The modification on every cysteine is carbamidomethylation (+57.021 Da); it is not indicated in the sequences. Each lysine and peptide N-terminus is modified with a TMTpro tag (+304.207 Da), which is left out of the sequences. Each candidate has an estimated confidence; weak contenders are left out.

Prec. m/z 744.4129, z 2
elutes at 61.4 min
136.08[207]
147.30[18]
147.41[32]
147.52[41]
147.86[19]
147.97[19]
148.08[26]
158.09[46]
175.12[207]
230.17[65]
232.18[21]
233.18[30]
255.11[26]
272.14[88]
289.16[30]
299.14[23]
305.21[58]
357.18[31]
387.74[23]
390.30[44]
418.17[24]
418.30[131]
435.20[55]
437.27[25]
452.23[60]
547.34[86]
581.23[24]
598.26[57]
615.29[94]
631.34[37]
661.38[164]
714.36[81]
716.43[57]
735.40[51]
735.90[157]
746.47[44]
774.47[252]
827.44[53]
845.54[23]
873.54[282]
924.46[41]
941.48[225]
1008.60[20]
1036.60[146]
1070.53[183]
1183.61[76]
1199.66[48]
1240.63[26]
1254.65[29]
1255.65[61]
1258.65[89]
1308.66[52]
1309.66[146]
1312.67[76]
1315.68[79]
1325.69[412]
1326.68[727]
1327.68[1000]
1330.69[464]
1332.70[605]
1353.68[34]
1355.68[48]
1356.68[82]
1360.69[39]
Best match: LENLVYYNR
Confidence in the match: high
Molecular formula: C62[13C]7H107N15[15N]2O19; Explained intensity: 39%; Bonds covered: 8 of 8; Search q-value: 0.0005; Organism: Mus musculus; Observed mass: 1486.811 Da; Order not fixed by the main ion series: none
Matched peaks: imm. Y 136.08 | y1-NH3 158.09 | y1 175.12 | y2-NH3 272.14 | y2 289.16 | intact tag 305.21 | internal ENL 357.18 | a1 390.30 | b1 418.30 | y3-NH3 435.20 | y3 452.23 | b2 547.34 | y4-NH3 598.26 | y4 615.29 | b3 661.38 | y5 714.36 | precursor-H2O^2+ 735.40 | precursor-NH3^2+ 735.90 | a4 746.47 | b4 774.47 | y6 827.44 | a5 845.54 | b5 873.54 | y7-NH3 924.46 | y7 941.48 | a6 1008.60 | b6 1036.60 | y8 1070.53 | b7 1199.66

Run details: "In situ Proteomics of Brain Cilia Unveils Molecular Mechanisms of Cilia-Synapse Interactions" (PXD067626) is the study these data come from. Origin (species): Mus musculus. Digestion protease: trypsin. Fragmentation type: HCD.